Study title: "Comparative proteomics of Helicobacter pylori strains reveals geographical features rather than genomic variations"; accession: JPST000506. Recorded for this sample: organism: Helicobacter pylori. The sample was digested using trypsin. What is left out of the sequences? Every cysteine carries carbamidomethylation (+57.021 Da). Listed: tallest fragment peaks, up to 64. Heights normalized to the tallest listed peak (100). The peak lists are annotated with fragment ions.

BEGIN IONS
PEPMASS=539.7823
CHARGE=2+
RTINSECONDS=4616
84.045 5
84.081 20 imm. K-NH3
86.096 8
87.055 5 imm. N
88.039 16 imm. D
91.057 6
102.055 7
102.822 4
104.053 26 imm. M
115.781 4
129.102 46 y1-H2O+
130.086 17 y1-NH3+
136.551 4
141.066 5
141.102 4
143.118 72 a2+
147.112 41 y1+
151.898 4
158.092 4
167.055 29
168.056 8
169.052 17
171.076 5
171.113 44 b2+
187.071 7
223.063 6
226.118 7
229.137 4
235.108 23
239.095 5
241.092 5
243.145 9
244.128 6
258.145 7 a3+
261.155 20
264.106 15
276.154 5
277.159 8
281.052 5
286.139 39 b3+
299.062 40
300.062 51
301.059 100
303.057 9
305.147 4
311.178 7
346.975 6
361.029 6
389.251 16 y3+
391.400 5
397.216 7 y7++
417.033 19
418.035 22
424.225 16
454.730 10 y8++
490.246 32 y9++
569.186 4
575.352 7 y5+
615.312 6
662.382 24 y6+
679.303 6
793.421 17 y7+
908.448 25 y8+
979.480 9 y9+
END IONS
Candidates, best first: {"VADMSSVNKK": 0.85, "VADMSSVKNK": 0.10}
Two adjacent residues could be the other way round.
PTMs: none
Formula: C44H79N13O16S
Monoisotopic mass: 1077.5488 Da
Intensity explained: 47%
Measured neutral mass: 1077.550 Da